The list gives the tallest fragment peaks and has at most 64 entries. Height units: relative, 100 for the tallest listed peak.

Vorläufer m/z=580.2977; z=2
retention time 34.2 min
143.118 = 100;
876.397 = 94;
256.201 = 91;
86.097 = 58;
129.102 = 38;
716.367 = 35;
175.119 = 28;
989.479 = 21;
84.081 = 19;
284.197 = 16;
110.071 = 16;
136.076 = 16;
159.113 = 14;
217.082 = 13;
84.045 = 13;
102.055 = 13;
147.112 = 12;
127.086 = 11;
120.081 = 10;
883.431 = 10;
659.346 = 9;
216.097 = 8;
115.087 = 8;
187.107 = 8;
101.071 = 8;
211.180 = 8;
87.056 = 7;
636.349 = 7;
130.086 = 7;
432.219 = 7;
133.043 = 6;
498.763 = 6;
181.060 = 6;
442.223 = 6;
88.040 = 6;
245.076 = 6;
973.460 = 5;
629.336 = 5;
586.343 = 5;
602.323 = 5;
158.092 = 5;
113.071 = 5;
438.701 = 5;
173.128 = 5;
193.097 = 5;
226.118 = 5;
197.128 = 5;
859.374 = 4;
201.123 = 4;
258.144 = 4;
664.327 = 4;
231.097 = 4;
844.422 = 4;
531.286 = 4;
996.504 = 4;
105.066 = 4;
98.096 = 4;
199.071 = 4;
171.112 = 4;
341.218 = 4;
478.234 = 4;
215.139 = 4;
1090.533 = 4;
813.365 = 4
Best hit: [+57.0215]-LLC[+57.0215]GGGIAADR 0.80
Precursor neutral mass: 1158.581 Da
Identified fragments: 175.119 = y1, 432.219 = y4, 602.323 = y6, 659.346 = y7, 716.367 = y8, 876.397 = y9, 438.701 = y9++, 989.479 = y10, 171.112 = b1, 284.197 = b2, 158.092 = y1-NH3, 859.374 = y9-NH3, 143.118 = a1, 256.201 = a2, 86.097 = immonium L/I, 88.040 = immonium D, 133.043 = immonium C(cam)

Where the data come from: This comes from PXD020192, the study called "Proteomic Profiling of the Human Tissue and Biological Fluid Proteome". Organism of origin: Homo sapiens. Sample details: material: medulla oblongata; clinical group: normal. The enzyme used for digestion was trypsin. Tandem mass spectra were obtained on Q Exactive HF by means of HCD fragmentation.